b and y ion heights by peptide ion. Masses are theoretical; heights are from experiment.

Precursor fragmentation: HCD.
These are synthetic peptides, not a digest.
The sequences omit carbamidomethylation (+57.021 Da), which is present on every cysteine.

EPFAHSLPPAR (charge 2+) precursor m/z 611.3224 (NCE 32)
175.119/27 "y1"
227.103/3 "b2"
343.209/10 "y3"
374.171/2 "b3"
389.222/35 "y7++"
424.741/6 "y8++"
440.262/100 "y4"
445.208/2 "b4"
498.275/9 "y9++"
546.801/20 "y10++"
553.346/27 "y5"
640.378/96 "y6"
669.299/2 "b6"
777.437/50 "y7"
782.383/2 "b7"
848.474/24 "y8"
995.542/17 "y9"

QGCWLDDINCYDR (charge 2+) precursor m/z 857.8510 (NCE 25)
175.119/7 "y1"
346.118/23 "b3"
453.209/10 "y3"
532.197/8 "b4"
727.283/50 "y5"
765.311/8 "y11++"
840.367/32 "y6"
875.335/9 "b7"
955.394/45 "y7"
1070.421/100 "y8"
1183.505/50 "y9"
1369.584/7 "y10"

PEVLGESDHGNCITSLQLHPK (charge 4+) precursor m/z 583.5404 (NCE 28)
147.113/14 "y1"
191.116/3 "y3++"
227.103/38 "b2"
244.166/41 "y2"
247.658/2 "y4++"
326.171/20 "b3"
368.229/13 "y6++"
381.224/14 "y3"
411.745/17 "y7++"
439.255/8 "b4"
462.269/15 "y8++"
482.722/3 "b9++"
494.309/25 "y4"
496.277/4 "b5"
511.233/3 "b10++"
540.603/4 "y14+++"
568.254/32 "b11++"
622.367/47 "y5"
625.319/5 "b6"
631.635/7 "y17+++"
648.270/100 "b12++"
669.330/13 "y18+++"
684.359/7 "y12++"
696.665/15 "b19+++"
702.353/25 "y19+++"
704.812/14 "b13++"
735.451/24 "y6"
745.367/11 "y20+++"
752.888/6 "y13++"
755.336/8 "b14++"
822.483/54 "y7"
919.423/5 "b17++"
923.531/51 "y8"
946.950/10 "y17++"
1003.492/5 "y18++"

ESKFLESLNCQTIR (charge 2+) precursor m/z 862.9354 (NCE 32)
175.119/18 "y1"
217.082/3 "b2"
288.203/6 "y2"
345.177/11 "b3"
389.251/11 "y3"
492.245/35 "b4"
517.309/6 "y4"
605.329/16 "b5"
677.340/15 "y5"
734.372/5 "b6"
754.898/15 "y12++"
791.383/37 "y6"
798.414/6 "y13++"
821.404/1 "b7"
904.467/26 "y7"
991.499/85 "y8"
1120.542/100 "y9"
1233.626/87 "y10"
1380.694/65 "y11"
1508.789/1 "y12"

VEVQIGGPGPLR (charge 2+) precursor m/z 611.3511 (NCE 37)
175.119/7 "y1"
229.118/74 "b2"
288.203/1 "y2"
298.679/1 "y6++"
328.187/12 "b3"
383.732/1 "y8++"
385.256/4 "y3"
442.277/3 "y4"
447.761/1 "y9++"
456.245/6 "b4"
539.330/15 "y5"
569.329/1 "b5"
596.352/17 "y6"
653.373/100 "y7"
766.457/59 "y8"
894.516/31 "y9"
993.584/21 "y10"
1122.627/3 "y11"

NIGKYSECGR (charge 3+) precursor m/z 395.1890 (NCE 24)
175.119/1 "y1"
196.589/3 "y3++"
228.134/7 "b2"
232.140/8 "y2"
261.110/1 "y4++"
304.626/1 "y5++"
332.177/1 "b6++"
386.158/2 "y6++"
392.171/25 "y3"
450.206/8 "y7++"
478.716/100 "y8++"
521.214/9 "y4"
535.258/11 "y9++"
608.246/23 "y5"
771.309/43 "y6"
956.425/1 "y8"

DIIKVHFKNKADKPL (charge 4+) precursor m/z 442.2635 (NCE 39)
132.102/1 "y1"
229.118/9 "b2"
229.155/100 "y2"
336.208/1 "y6++"
342.202/1 "b3"
354.210/2 "y9+++"
357.250/8 "y3"
393.229/5 "y7++"
399.896/3 "y10+++"
457.277/1 "y8++"
472.277/4 "y4"
475.617/3 "y12+++"
513.300/2 "b13+++"
513.312/2 "y13+++"
530.811/3 "y9++"
543.314/6 "y5"
569.366/1 "b5"
599.341/11 "y10++"
647.885/2 "b11++"
648.875/4 "y11++"
671.409/3 "y6"
712.922/1 "y12++"
785.452/3 "y7"
913.547/3 "y8"
1060.615/2 "y9"
1197.674/2 "y10"

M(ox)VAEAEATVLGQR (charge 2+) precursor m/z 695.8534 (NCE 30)
175.119/13 "y1"
247.111/49 "b2"
318.148/53 "b3"
360.199/18 "y3"
447.191/12 "b4"
473.283/20 "y4"
518.228/5 "b5"
572.352/12 "y5"
673.399/25 "y6"
744.436/43 "y7"
873.479/40 "y8"
944.516/69 "y9"
1073.559/57 "y10"
1144.596/100 "y11"
1243.664/8 "y12"

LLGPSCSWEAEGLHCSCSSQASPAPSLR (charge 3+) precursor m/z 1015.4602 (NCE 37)
175.119/38 "y1"
227.175/29 "b2"
284.197/7 "b3"
288.203/15 "y2"
375.235/4 "y3"
472.288/64 "y4"
543.325/9 "y5"
640.378/100 "y6"
727.410/65 "y7"
798.447/52 "y8"
822.865/27 "y15++"
879.406/3 "y16++"
907.917/12 "y17++"
926.505/17 "y9"
972.439/5 "y18++"
1007.957/16 "y19++"
1013.537/28 "y10"
1072.478/10 "y20++"
1100.569/26 "y11"
1165.518/9 "y21++"
1209.034/10 "y22++"
1260.600/23 "y12"
1289.049/5 "y23++"
1332.565/5 "y24++"
1347.632/46 "y13"
1507.663/57 "y14"
1644.722/34 "y15"
1814.827/9 "y17"
1943.870/4 "y18"